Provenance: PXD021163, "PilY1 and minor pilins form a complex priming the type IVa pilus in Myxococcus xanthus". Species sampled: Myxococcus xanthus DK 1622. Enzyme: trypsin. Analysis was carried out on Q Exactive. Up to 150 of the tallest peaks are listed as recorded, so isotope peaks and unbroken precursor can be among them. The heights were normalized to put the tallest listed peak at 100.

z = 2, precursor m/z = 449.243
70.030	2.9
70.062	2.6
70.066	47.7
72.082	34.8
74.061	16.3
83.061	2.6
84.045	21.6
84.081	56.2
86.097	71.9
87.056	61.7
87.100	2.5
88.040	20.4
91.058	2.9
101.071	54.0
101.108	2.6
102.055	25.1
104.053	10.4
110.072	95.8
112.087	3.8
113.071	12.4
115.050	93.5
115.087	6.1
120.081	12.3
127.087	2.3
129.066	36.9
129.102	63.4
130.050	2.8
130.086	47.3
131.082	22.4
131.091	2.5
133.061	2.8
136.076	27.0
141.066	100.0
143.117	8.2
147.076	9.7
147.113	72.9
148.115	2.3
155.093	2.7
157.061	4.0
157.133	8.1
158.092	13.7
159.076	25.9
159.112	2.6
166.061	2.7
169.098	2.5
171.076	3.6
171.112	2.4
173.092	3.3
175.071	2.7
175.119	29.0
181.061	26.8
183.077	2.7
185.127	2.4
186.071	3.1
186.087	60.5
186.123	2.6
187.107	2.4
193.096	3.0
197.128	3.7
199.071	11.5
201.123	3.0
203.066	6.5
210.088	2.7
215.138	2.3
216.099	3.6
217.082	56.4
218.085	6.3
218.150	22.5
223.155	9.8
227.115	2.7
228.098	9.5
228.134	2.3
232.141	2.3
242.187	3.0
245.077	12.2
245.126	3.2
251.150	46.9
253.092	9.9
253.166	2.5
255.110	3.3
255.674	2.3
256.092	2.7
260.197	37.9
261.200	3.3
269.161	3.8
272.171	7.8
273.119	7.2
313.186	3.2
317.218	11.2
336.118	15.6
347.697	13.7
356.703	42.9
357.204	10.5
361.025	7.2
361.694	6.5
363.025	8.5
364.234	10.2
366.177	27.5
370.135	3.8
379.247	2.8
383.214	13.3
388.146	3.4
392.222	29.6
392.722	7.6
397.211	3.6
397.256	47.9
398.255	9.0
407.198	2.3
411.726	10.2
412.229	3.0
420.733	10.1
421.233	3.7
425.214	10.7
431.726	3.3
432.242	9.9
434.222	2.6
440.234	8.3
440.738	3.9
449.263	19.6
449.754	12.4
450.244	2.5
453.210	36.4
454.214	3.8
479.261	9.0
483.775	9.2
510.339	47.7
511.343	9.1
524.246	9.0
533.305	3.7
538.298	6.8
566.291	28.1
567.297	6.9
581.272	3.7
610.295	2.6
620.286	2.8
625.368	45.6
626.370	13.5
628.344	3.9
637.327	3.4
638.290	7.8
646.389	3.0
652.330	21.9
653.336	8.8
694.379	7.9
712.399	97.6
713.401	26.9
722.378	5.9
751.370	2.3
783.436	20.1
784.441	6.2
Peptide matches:
* GGASDIHLK | 99%
Chemical formula: C38H64N12O13 | Calculated mass: 896.4716 Da | Explained intensity: 68% | Backbone bonds with an ion: 8 of 8 | From protein: Twitching mobility protein (pilT, Q1DAU3) | Order not shown by the fragments: none
Peak assignments: [(141.066, "int AS-H2O"), (712.399, "y6+"), (110.072, "imm(H)"), (115.050, "b2+"), (147.113, "y1+"), (86.097, "imm(L/I)"), (129.102, "y1-H2O+"), (87.056, "a2+"), (186.087, "b3+"), (84.081, "imm(K-NH3)"), (101.071, "int GA-CO"), (397.256, "y3+"), (510.339, "y4+"), (130.086, "y1-NH3+"), (251.150, "int IH"), (625.368, "y5+"), (356.703, "y6++"), (260.197, "y2+"), (129.066, "int GA"), (453.210, "int SDIH"), (392.222, "y7++"), (366.177, "int DIH"), (713.401, "y6+ isotope"), (159.076, "int AS"), (131.082, "int AS-CO"), (88.040, "imm(D)"), (783.436, "y7+"), (347.697, "y6-H2O++"), (158.092, "a3+"), (626.370, "y5+ isotope"), (383.214, "y7-H2O++"), (357.204, "y6++ isotope"), (364.234, "int IHL"), (411.726, "y8-H2O++"), (420.733, "y8++"), (223.155, "int IH-CO"), (511.343, "y4+ isotope"), (479.261, "int DIHL"), (440.234, "p-H2O++"), (638.290, "b7+"), (392.722, "y7++ isotope"), (273.119, "b4+"), (203.066, "int SD"), (784.441, "y7+ isotope"), (440.738, "p-H2O++ isotope"), (370.135, "b5-H2O+"), (454.214, "int SDIH isotope"), (421.233, "y8++ isotope"), (216.099, "int GAS"), (388.146, "b5+"), (261.200, "y2+ isotope"), (255.110, "b4-H2O+"), (245.126, "a4+"), (313.186, "y5++"), (412.229, "y8-H2O++ isotope"), (242.187, "y2-H2O+"), (379.247, "y3-H2O+"), (175.071, "int SD-CO"), (101.108, "imm(K)"), (610.295, "a7+"), (131.091, "y1-NH3+ isotope"), (87.100, "imm(L/I) isotope"), (148.115, "y1+ isotope"), (751.370, "b8+"), (255.674, "y4++")]